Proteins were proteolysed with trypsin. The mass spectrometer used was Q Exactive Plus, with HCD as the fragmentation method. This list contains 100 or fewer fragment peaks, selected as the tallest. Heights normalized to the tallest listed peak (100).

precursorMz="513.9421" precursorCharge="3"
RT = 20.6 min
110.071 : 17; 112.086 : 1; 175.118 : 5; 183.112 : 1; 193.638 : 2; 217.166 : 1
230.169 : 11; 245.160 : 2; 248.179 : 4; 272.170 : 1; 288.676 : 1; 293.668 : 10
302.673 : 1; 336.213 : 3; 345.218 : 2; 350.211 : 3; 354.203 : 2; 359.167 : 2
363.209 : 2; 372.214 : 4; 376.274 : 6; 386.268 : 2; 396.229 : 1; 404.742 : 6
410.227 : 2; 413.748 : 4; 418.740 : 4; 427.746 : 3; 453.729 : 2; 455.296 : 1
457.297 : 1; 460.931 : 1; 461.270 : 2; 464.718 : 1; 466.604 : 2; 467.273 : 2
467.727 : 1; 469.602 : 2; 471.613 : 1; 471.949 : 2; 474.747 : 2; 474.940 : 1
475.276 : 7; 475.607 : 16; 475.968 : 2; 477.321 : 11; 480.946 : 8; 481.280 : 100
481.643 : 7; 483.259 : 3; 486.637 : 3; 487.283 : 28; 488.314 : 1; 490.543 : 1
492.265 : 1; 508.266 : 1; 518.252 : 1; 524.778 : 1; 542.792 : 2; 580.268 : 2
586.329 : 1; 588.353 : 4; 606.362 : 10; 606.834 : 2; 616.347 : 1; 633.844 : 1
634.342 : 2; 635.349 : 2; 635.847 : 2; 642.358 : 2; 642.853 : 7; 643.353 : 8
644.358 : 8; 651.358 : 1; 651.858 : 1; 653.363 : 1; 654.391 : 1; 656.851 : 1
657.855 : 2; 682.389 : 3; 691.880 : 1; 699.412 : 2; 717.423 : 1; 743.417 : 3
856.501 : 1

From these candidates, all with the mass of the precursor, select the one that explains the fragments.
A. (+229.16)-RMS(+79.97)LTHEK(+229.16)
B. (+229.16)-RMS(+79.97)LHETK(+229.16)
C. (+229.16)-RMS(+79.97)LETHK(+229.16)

Answer B: (+229.16)-RMS(+79.97)LHETK(+229.16). Compare the matched b and y ions: 7 for A, 9 for B and 6 for C.

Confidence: 0.99
Interpreted peaks: 110.071 (H immonium), 112.086 (R-NH3 immonium), 193.638 (b(1)++), 230.169 (cleaved tag), 293.668 (b(3)-H3PO4++), 350.211 (b(4)-H3PO4++), 363.209 (y(4)-H2O++), 372.214 (y(4)++), 376.274 (y(1)+), 386.268 (b(1)+), 418.740 (b(5)-H3PO4++), 467.727 (b(5)++), 477.321 (y(2)+), 481.280 (precursor-H3PO4+++), 483.259 (b(6)-H3PO4++), 508.266 (precursor-NH3+++), 586.329 (b(3)-H3PO4+), 588.353 (y(3)-H2O+), 606.362 (y(3)+), 699.412 (b(4)-H3PO4+), 743.417 (y(4)+), 856.501 (y(5)+)